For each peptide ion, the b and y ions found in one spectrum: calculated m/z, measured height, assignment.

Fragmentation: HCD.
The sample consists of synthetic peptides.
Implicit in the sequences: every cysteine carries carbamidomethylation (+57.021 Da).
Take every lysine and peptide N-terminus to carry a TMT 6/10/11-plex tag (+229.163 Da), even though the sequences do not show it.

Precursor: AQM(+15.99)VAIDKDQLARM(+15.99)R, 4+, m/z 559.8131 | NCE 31
```text
> 175.119 ... 12.0 (y1)
> 301.207 ... 8.0 (b1)
> 395.721 ... 100.0 (y6^2)
> 421.578 ... 56.0 (y8^3)
> 429.266 ... 20.0 (b2)
> 497.615 ... 4.0 (y10^3)
> 521.294 ... 16.0 (y11^3)
> 554.317 ... 4.0 (y12^3)
> 576.301 ... 24.0 (b3)
> 603.329 ... 4.0 (y13^3)
> 631.864 ... 8.0 (y8^2)
> 639.033 ... 8.0 (b13^3)
> 675.370 ... 8.0 (b4)
> 688.044 ... 8.0 (b14^3)
> 689.377 ... 8.0 (y9^2)
> 723.905 ... 56.0 (b9^2)
> 745.919 ... 8.0 (y10^2)
> 746.407 ... 12.0 (b5)
> 781.438 ... 12.0 (y11^2)
> 974.518 ... 12.0 (b7)
```

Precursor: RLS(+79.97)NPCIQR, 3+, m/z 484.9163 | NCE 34
```text
> 175.119 ... 72.0 (y1)
> 193.639 ... 29.0 (b1^2)
> 250.181 ... 10.0 (b2^2)
> 303.178 ... 17.0 (y2)
> 333.681 ... 5.0 (b3^2)
> 337.176 ... 70.0 (y5^2)
> 386.271 ... 5.0 (b1)
> 390.702 ... 10.0 (b4^2)
> 439.228 ... 5.0 (b5^2)
> 499.355 ... 4.0 (b2)
> 519.244 ... 14.0 (b6^2)
> 575.786 ... 8.0 (b7^2)
> 576.292 ... 44.0 (y4)
> 639.815 ... 8.0 (b8^2)
> 673.345 ... 100.0 (y5)
> 787.388 ... 27.0 (y6)
```

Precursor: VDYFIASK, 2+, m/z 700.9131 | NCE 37
```text
> 329.239 ... 26.0 (b1)
> 376.276 ... 23.0 (y1)
> 444.266 ... 100.0 (b2)
> 463.308 ... 36.0 (y2)
> 534.345 ... 48.0 (y3)
> 607.329 ... 44.0 (b3)
> 647.429 ... 26.0 (y4)
> 754.397 ... 60.0 (b4)
> 794.497 ... 17.0 (y5)
> 867.481 ... 30.0 (b5)
> 938.518 ... 18.0 (b6)
> 957.561 ... 22.0 (y6)
> 1025.551 ... 4.0 (b7)
> 1072.588 ... 15.0 (y7)
```